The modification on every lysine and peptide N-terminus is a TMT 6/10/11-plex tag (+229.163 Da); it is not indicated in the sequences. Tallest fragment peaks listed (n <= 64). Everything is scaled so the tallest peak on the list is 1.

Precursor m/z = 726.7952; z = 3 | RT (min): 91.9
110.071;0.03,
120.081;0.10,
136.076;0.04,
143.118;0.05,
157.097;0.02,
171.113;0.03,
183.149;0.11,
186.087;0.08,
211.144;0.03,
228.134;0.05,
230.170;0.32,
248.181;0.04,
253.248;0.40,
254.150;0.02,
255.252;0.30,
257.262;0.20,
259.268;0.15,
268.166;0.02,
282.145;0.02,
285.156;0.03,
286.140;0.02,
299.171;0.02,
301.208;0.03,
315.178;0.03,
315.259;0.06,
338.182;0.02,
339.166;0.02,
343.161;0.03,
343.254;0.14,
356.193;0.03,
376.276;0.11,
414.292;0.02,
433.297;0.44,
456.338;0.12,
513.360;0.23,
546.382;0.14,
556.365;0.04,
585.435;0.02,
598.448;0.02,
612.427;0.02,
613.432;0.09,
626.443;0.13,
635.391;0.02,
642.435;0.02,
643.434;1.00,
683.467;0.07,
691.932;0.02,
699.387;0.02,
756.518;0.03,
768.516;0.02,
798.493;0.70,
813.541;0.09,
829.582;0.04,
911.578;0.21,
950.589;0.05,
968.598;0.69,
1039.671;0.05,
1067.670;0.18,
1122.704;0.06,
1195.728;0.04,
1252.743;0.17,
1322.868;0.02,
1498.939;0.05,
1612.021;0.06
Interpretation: ILGLGDLGVQGIGIPIGK
Confidence: almost certain
Elemental formula: C95[13C]8H178N22[15N]2O26
Monoisotopic mass: 2177.3553 Da
Mass error: +3.9 ppm
Cleavages seen: 17 of 17
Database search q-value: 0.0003
Precursor neutral mass: 2177.364 Da
Assignments:
376.276	y1
433.297	y2
546.382	y3
643.434	y4
756.518	y5
813.541	y6
343.254	b1
456.338	b2
513.360	b3
626.443	b4
683.467	b5
798.493	b6
911.578	b7
968.598	b8
1067.670	b9
1195.728	b10
1252.743	b11
950.589	b8-H2O
315.259	a1
598.448	a4
1039.671	a9
143.118	LG-CO internal
157.097	GV internal
171.113	LG internal
183.149	IP-CO internal
186.087	QG internal
211.144	IP internal
228.134	VQ internal
268.166	GIP internal
285.156	GVQ internal
286.140	LGD internal
299.171	QGI internal
343.161	GLGD internal
356.193	QGIG internal
230.170	tag ion

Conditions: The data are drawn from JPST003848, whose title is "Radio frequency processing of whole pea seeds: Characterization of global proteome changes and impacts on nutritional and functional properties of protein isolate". The sample comes from Lathyrus oleraceus subsp. oleraceus. The sample: material: seed protein isolate. Peptides were produced with trypsin as the protease. Instrument: Q Exactive.